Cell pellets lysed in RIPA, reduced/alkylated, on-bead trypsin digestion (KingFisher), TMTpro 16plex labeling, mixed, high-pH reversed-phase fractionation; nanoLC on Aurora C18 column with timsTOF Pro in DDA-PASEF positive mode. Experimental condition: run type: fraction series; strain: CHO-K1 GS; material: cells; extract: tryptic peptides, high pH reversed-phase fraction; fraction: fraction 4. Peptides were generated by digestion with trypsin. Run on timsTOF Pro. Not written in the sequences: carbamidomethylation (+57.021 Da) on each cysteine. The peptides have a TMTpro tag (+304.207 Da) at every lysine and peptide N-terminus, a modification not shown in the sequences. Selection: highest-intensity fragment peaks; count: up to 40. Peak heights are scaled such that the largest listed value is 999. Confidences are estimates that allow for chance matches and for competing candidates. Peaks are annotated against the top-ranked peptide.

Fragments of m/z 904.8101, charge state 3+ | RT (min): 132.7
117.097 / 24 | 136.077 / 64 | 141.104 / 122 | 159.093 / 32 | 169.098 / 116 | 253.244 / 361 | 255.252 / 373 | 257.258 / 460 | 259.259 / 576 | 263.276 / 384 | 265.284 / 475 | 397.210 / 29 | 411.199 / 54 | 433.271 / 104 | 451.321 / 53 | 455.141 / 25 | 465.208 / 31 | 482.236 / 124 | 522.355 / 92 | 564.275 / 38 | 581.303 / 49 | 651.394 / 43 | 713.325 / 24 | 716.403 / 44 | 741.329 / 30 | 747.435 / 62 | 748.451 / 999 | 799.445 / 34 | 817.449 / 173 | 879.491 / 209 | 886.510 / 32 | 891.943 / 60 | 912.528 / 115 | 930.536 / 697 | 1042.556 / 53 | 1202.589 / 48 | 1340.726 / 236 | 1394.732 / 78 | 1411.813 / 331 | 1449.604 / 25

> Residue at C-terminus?
Lysine, written K.

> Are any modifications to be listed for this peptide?
The answer is no.

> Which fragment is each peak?
451.32,y1 +K
522.36,y2 +A
651.39,y3 +E
748.45,y4 +P
879.49,y5 +M
1042.56,y6 +Y
1202.59,y7 +C
891.94,y13 2+
433.27,b1 +Q
716.40,b3 +PW
817.45,b4 +T
930.54,b5 +I
1340.73,b9
799.45,b4-H2O
912.53,b5-H2O
1394.73,b10-NH3
169.10,internal-PA
411.20,internal-PANQ
455.14,internal-CYM
482.24,internal-PANQA
581.30,internal-PANQAV
136.08,Imm-Y
159.09,Imm-W

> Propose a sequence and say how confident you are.
QPWTIPANQAVCYMPEAK (confident)

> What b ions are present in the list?
b1, b3, b4, b5 and b9.

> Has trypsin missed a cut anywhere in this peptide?
No, none.

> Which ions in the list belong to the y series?
y1, y2, y3, y4, y5, y6, y7 and y13.